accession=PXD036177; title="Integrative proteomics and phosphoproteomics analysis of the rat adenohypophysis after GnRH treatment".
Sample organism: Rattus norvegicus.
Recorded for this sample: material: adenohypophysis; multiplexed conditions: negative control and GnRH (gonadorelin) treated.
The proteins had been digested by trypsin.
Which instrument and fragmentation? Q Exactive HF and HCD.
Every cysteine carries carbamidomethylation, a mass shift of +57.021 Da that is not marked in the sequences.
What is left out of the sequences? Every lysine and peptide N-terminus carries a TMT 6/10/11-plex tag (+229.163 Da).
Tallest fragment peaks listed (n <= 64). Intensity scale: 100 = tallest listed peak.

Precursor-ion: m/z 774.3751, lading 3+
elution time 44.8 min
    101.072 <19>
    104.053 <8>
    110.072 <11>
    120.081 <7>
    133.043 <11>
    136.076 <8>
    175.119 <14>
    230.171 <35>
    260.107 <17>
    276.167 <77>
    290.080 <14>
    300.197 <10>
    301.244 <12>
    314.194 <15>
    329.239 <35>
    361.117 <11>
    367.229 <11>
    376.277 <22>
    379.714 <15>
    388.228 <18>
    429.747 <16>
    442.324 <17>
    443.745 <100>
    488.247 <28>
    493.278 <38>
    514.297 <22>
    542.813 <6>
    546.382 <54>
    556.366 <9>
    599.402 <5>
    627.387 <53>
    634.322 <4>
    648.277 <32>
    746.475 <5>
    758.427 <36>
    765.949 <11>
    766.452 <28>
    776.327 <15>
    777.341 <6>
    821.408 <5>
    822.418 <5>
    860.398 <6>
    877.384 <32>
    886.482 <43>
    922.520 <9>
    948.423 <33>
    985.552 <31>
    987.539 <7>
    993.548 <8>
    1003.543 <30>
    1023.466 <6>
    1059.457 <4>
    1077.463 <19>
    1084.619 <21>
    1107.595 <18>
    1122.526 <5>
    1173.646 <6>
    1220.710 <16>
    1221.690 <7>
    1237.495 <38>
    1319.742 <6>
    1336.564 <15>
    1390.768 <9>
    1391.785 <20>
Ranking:
  HFIMQVVCEATQCPDTR 99%
Modified residues: only the fixed ones
Chemical formula: C95[13C]4H158N27[15N]O30S3
Mass error: +3.0 ppm
Matched intensity: 65%
Cleavages seen: 14 of 16
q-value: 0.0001
Residues the ladder does not order: T11-Q12, P14-D15
Assignments:
443.745	b(5)^2
276.167	y(2)
627.387	b(3)
886.482	b(5)
493.278	b(6)^2
1237.495	y(10)
758.427	b(4)
230.171	intact tag
948.423	y(8)
877.384	y(7)
648.277	y(5)
985.552	b(6)
488.247	y(4)
514.297	b(2)
1084.619	b(7)
1077.463	y(9)
101.072	imm(Q)
260.107	internal MQ
1336.564	y(11)
379.714	b(4)^2
314.194	b(3)^2
175.119	y(1)
290.080	internal CE
361.117	internal CEA
367.229	b(1)
110.072	imm(H)
133.043	imm(C(cam))
104.053	imm(M)
120.081	imm(F)
542.813	b(7)^2
1059.457	y(9)-H2O
Another precursor seems to contribute: VINAFNDGLK (2+), giving y(1) 376.277, b(2) 442.324, y(3) 546.382, b(3) 556.366, y(6) 922.520, b(7) 1003.543, y(8) 1107.595, b(9) 1173.646